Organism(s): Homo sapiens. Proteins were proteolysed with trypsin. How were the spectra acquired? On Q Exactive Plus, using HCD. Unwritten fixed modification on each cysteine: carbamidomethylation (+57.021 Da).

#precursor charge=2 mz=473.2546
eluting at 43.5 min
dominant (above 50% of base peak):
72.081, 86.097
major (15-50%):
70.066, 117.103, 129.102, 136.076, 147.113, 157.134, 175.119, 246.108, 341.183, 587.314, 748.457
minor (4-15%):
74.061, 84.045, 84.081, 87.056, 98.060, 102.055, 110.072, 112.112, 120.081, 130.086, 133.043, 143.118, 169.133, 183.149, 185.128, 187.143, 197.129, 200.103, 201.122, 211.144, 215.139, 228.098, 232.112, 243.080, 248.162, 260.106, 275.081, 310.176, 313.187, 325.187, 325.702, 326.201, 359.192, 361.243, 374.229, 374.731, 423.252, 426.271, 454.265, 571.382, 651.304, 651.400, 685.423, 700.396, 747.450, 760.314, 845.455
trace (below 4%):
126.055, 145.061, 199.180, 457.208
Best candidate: SGTLLPSDR
Probability: 98%
Elemental formula: C39H68N12O15; Calculated mass: 944.4927 Da; Protein's organism: Homo sapiens; Residues the ladder does not order: S1-G2, L5-D8
Assignments:
y1: 175.119
y5: 587.314
y6: 700.396
b2: 145.061
b3: 246.108
b4: 359.192
y4-NH3: 457.208
b3-H2O: 228.098
b4-H2O: 341.183
b5-H2O: 454.265
Imm-P: 70.066
Imm-T: 74.061
Imm-L/I: 86.097
Likely co-fragmented peptide: VCNPIITK (2+, m/z 472.77): y1 147.113, y2 248.162, b2 260.106, y3 361.243, y5 571.382, y6 685.423, y7 845.455